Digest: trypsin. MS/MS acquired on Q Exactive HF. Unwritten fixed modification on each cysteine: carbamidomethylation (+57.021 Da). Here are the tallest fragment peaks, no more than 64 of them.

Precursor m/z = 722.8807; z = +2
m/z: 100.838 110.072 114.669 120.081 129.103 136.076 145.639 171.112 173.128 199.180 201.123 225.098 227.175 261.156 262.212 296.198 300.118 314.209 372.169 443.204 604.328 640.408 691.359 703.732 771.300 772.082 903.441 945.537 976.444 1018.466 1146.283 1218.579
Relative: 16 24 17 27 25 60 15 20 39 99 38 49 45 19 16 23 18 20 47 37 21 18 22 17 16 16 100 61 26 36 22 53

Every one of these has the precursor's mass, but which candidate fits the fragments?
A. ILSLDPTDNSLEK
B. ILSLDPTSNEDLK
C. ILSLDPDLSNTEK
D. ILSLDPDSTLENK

D; ILSLDPDSTLENK. Looking at matched b and y ions, we get 5 for A, 5 for B, 6 for C and 8 for D.

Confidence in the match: 99%
Fragment ions:
| m/z | ion |
|---|---|
| 129.103 | y1-18 |
| 173.128 | LS-28 internal |
| 199.180 | a2 |
| 201.123 | LS internal |
| 227.175 | b2 |
| 261.156 | y2 |
| 296.198 | b3-18 |
| 300.118 | PDS internal |
| 314.209 | b3 |
| 604.328 | y5 |
| 691.359 | y6 |
| 903.441 | y8 |
| 1018.466 | y9 |
| 1218.579 | y11 |